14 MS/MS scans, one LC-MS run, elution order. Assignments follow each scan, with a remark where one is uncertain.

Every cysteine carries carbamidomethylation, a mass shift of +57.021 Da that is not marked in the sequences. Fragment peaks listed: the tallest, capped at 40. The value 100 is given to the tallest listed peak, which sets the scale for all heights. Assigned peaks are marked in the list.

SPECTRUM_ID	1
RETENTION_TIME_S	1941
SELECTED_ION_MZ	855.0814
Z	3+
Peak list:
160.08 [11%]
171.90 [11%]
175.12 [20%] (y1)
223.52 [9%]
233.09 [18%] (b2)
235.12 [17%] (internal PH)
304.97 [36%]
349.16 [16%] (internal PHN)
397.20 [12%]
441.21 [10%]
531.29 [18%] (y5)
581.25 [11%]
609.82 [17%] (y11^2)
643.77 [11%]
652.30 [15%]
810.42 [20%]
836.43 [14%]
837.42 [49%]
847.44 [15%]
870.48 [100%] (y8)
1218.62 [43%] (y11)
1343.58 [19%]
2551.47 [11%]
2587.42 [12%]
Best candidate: MTGTGMLAHEGSAVPHNPNKPSATR with an M+2 precursor
Estimated probability: 0.60

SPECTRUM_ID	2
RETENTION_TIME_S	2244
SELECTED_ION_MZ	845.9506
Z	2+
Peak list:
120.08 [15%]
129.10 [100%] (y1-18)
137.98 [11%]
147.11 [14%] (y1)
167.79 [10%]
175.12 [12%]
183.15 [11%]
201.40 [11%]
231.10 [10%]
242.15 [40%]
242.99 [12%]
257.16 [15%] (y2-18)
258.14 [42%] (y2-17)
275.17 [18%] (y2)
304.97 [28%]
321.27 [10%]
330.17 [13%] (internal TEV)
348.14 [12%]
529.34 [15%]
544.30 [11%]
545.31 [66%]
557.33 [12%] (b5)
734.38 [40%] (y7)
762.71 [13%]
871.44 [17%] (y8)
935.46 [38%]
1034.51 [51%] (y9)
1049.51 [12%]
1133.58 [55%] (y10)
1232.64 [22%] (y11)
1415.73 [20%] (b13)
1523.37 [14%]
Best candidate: KTEVVVYHGMSALQK with an M+1 precursor
Estimated probability: 0.99

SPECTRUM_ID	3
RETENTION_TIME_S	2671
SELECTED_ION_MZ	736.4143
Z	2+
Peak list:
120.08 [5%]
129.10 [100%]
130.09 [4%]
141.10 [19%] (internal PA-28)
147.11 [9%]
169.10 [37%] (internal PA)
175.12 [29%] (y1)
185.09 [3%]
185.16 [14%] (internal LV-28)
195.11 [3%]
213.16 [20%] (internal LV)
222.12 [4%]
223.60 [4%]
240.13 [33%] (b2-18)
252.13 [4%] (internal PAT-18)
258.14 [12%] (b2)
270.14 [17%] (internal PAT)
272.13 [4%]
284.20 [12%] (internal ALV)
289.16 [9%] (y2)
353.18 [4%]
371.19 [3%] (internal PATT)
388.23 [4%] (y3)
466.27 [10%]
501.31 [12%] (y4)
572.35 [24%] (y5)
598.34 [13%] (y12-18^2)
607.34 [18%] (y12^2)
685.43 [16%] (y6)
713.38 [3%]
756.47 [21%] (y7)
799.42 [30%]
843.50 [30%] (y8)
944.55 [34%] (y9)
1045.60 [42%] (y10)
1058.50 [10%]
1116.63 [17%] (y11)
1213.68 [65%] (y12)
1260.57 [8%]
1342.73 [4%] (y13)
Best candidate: KEPATTSALALVNR with an M+1 precursor
Estimated probability: 0.99

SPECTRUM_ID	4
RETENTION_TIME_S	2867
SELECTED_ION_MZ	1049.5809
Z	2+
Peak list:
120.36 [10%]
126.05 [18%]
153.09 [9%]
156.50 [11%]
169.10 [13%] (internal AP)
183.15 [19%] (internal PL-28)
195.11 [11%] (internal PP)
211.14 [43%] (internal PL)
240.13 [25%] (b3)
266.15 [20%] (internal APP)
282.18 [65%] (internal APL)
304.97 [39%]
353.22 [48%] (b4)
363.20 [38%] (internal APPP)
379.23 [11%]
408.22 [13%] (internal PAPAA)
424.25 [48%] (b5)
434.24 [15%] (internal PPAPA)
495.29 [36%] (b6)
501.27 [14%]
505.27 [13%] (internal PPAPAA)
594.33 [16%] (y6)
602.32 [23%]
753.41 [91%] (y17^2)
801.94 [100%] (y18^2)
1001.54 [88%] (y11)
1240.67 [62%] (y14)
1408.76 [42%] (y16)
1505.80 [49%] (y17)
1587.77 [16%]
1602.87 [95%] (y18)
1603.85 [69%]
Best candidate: AAPLAAPPPAPAAPPAAAPPAGPR with an M+1 precursor
Estimated probability: 0.90

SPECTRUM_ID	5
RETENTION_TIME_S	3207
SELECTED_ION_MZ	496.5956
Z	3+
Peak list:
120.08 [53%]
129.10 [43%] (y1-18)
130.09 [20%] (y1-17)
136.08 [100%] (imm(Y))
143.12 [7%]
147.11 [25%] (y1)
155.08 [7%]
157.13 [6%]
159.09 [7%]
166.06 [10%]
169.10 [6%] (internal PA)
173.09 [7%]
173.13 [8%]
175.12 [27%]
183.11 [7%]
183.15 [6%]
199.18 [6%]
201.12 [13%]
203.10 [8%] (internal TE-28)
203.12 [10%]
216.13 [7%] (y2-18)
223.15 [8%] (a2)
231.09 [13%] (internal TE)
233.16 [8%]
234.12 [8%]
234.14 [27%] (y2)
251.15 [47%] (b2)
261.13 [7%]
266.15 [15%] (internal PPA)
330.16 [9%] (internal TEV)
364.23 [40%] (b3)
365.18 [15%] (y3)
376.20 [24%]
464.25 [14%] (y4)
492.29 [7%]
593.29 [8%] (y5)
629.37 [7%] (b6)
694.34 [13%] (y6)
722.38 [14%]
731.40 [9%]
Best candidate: LHIPPAYTEVMSK with an M+2 precursor
Estimated probability: 0.99

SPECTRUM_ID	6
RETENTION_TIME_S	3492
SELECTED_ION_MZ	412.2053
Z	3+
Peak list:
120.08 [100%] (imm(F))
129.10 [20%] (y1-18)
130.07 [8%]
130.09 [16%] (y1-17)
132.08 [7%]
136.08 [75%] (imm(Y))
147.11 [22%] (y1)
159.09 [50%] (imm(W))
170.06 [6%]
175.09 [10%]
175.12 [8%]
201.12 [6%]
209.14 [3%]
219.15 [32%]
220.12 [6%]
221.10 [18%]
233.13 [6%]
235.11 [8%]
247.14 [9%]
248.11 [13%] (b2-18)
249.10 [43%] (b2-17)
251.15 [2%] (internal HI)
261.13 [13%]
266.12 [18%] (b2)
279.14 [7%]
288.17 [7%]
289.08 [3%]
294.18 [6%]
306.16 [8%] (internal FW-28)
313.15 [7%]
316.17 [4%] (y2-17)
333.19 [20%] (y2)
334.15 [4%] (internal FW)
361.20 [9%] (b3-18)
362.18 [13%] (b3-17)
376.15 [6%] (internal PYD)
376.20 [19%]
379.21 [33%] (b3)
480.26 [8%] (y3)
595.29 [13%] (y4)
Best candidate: QHIPYDFWK with an M+1 precursor
Estimated probability: 0.99

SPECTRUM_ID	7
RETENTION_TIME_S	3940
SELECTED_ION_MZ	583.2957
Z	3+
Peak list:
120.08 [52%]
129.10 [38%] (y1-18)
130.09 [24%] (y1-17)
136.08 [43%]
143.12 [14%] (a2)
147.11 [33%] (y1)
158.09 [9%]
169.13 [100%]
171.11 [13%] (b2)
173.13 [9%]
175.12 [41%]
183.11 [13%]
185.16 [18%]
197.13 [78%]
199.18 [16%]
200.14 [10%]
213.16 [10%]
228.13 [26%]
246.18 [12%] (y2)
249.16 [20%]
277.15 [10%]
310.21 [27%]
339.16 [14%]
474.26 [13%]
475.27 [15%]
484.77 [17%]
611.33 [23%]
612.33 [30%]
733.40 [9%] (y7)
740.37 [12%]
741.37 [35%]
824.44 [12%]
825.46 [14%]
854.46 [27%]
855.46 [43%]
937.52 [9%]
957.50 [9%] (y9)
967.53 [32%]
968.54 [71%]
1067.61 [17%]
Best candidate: LGMM(ox)IDLSHASDTLVK with an M+1 precursor
Estimated probability: 0.60
Alternatives: LGM(ox)MIDLSHASDTLVK with an M+1 precursor (0.30)

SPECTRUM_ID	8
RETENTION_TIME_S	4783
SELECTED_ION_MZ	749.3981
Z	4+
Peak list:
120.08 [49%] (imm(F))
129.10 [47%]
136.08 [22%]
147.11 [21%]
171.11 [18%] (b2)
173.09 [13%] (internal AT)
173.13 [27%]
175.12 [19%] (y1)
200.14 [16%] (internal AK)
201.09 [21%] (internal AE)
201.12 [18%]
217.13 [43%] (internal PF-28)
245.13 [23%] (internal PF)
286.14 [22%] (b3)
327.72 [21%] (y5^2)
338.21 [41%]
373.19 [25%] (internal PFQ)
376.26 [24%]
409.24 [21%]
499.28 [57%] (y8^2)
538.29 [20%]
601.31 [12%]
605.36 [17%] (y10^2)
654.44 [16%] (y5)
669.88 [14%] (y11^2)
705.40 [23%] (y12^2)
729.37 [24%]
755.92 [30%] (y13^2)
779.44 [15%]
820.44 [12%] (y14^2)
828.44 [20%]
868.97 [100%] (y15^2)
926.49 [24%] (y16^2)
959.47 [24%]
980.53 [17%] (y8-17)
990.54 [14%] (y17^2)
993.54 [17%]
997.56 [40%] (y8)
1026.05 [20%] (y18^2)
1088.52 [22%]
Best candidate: LGDPFQATLAKDPETAELVPMDLIRPR with an M+1 precursor
Estimated probability: 0.99

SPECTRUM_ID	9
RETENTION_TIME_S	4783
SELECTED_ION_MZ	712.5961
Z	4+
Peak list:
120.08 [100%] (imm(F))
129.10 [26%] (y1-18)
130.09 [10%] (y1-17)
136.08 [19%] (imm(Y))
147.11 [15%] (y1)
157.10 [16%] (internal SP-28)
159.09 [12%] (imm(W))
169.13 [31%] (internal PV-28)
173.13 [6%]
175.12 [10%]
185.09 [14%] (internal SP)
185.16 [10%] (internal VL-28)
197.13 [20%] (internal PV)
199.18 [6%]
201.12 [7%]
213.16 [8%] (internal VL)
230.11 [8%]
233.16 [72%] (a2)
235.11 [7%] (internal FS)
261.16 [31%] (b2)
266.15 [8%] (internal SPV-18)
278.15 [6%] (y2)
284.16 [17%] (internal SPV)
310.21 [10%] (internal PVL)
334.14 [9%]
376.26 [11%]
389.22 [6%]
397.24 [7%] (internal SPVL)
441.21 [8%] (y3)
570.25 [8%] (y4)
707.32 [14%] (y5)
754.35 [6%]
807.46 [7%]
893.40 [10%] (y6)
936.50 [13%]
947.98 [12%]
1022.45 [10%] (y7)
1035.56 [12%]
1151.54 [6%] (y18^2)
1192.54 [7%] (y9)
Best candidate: LFSPVLLETHCIENGLEWHEYMK with an M+2 precursor
Estimated probability: 0.90

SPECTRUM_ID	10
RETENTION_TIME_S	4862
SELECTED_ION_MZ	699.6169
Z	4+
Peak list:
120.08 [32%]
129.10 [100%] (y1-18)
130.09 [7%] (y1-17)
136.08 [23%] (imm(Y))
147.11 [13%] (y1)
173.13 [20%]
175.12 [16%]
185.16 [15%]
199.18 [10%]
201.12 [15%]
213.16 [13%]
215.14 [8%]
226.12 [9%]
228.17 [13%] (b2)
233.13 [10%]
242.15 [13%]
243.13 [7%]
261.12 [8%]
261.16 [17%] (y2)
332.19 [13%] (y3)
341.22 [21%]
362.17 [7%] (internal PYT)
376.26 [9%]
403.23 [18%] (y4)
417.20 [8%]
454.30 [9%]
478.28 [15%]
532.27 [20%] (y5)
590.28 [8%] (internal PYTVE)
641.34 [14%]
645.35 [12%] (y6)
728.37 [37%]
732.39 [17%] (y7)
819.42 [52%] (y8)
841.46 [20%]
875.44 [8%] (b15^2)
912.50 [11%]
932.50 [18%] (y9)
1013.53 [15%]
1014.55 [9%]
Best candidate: VKPYTVEMSKEELQSLISSLEAANK with an M+1 precursor
Estimated probability: 0.90

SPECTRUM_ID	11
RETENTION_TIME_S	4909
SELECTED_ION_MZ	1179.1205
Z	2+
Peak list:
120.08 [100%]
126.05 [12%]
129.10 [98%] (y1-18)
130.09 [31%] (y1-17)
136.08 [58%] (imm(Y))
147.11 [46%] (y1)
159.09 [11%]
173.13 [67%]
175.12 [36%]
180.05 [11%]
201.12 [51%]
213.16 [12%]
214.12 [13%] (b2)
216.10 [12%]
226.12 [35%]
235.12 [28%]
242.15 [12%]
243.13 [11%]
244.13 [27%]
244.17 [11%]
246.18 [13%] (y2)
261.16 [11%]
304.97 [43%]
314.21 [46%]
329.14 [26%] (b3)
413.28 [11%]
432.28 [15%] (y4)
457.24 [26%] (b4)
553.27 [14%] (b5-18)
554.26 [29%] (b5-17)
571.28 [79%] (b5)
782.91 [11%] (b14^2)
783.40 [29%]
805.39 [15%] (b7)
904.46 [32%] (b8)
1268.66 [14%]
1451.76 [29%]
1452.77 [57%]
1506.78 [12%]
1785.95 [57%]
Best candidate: VNDKNPHVALYALEVMESVVK with an M+2 precursor
Estimated probability: 0.99

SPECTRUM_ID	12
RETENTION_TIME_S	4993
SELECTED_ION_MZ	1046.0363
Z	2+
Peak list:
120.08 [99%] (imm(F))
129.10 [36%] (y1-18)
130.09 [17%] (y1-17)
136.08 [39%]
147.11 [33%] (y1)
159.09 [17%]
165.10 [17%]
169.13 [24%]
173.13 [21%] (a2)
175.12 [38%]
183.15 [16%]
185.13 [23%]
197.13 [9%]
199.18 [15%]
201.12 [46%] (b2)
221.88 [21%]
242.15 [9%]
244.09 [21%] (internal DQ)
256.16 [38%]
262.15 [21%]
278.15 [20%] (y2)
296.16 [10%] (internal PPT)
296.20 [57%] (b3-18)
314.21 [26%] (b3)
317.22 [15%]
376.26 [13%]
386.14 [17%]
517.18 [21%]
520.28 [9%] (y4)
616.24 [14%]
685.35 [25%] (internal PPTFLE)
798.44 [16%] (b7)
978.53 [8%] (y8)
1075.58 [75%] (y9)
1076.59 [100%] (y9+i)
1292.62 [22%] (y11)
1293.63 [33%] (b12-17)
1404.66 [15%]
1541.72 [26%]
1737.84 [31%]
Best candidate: LSLLDQQGCPPTFLELMK with an M+1 precursor
Estimated probability: 0.90

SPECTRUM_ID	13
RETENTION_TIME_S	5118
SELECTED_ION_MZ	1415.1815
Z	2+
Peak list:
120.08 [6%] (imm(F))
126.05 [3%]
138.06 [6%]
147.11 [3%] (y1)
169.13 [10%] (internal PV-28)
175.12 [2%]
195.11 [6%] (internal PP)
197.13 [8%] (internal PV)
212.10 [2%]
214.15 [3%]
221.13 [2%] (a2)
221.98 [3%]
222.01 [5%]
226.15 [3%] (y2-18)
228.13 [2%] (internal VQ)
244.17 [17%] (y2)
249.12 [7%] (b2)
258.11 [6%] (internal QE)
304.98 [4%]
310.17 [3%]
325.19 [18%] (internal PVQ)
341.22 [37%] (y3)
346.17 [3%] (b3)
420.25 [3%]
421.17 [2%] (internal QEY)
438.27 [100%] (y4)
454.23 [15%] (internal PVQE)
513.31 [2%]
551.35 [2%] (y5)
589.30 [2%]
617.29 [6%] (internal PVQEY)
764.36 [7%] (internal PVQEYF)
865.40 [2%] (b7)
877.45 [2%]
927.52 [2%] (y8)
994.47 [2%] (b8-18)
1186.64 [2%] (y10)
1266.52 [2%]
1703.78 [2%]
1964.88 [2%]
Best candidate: TFPVQEYFLEDCIQMTQFIPPPK with an M+1 precursor
Estimated probability: 0.90

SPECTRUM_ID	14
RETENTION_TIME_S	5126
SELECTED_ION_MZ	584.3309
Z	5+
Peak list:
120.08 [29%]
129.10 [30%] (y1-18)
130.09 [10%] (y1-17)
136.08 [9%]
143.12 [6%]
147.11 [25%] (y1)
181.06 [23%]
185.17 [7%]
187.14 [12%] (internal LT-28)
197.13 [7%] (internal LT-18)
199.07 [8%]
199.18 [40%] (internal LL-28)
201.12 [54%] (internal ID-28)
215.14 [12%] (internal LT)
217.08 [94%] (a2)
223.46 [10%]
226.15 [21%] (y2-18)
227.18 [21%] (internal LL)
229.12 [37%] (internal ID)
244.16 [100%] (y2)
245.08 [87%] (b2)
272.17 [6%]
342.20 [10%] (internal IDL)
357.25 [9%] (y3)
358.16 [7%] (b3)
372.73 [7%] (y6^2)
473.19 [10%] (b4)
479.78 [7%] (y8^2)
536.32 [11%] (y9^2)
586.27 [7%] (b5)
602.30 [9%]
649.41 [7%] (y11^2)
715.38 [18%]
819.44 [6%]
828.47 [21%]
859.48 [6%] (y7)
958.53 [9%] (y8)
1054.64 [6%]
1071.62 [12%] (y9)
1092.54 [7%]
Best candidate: DEIDLLALHQAGQLTLILVDHHILPK with an M+2 precursor
Estimated probability: 0.90

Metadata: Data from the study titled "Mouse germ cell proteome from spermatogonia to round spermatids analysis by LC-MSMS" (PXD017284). The sample material stems from Mus musculus. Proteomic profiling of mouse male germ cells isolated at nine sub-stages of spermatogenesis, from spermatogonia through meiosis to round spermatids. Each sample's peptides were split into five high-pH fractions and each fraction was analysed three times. Experimental condition: material: male germ cells; fraction: fraction 4. Proteolysis: trypsin. Fragment spectra were generated by HCD and measured on Q Exactive HF.